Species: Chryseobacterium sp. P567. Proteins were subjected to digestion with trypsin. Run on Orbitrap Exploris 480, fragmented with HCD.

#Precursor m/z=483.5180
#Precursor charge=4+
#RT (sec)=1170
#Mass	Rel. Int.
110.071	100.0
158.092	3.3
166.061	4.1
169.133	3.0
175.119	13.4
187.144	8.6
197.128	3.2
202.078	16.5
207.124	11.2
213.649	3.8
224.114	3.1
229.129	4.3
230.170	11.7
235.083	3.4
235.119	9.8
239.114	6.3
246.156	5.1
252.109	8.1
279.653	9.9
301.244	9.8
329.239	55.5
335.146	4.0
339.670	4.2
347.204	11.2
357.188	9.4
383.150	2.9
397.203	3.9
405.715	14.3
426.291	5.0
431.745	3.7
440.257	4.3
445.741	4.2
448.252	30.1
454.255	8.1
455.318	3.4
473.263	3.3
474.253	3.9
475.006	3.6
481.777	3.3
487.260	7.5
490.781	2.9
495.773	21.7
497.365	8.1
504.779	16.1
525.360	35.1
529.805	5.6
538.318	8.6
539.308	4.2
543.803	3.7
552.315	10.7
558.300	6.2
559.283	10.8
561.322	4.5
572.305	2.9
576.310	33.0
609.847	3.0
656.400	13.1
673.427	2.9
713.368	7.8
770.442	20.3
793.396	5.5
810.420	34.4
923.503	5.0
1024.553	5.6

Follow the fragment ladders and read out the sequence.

Given a precursor m/z of 483.5180 and a charge of 4+, the neutral mass equals 1930.043 Da.

The y ions, taken from the C-terminus, build up from water plus a proton (19.018):
y1 175.119: +156.101 = R
y2 246.156: +71.037 = A
y3 347.204: +101.048 = T
y4 448.252: +101.048 = T
y5 576.310: +128.058 = Q
y6 713.368: +137.058 = H
y7 810.420: +97.052 = P
y8 923.503: +113.083 = L/I
y9 1024.553: +101.050 = T
Intact peptide (MH+) less the final y ion: 906.50 = an unassigned stretch

Starting from a proton (1.007), the b series reads from the N-terminus:
b1 329.239: +328.232 = V with the terminal +229.16
b2 426.291: +97.052 = P
b3 525.360: +99.069 = V
b4 656.400: +131.040 = M
b5 770.442: +114.042 = N

Across the two ladders, b 770.442 to the complement of y 1024.553: 137.06 = H

For the matched peptide, (+229.16)-VPVMNHTIPHQTTAR, the calculated mass is 1930.041 Da. Telling L from I takes more than these masses.

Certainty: confident
Fragment annotation: 110.071 immonium H, 329.239 b1, 525.360 b3, 810.420 y7, 576.310 y5, 448.252 y4, 495.773 b7-H2O^2+, 770.442 b5, 504.779 b7^2+, 405.715 y7^2+, 175.119 y1, 656.400 b4, 230.170 cleaved tag, 347.204 y3, 207.124 int PH-CO, 559.283 y5-NH3, 552.315 b8-H2O^2+, 279.653 y5-H2O^2+, 235.119 int PH, 301.244 a1, 357.188 y6^2+, 252.109 int NH, 497.365 a3, 454.255 b6^2+, 713.368 y6, 239.114 int HT, 558.300 y5-H2O, 1024.553 y9, 793.396 y7-NH3, 246.156 y2, 426.291 b2, 923.503 y8, 561.322 b8^2+, 229.129 y2-NH3, 445.741 b6-NH3^2+, 397.203 y7-NH3^2+, 158.092 y1-NH3, 197.128 int PV, 224.114 int NH-CO, 609.847 b9^2+, 169.133 int PV-CO, 383.150 int MNH, 572.305 y10-H2O^2+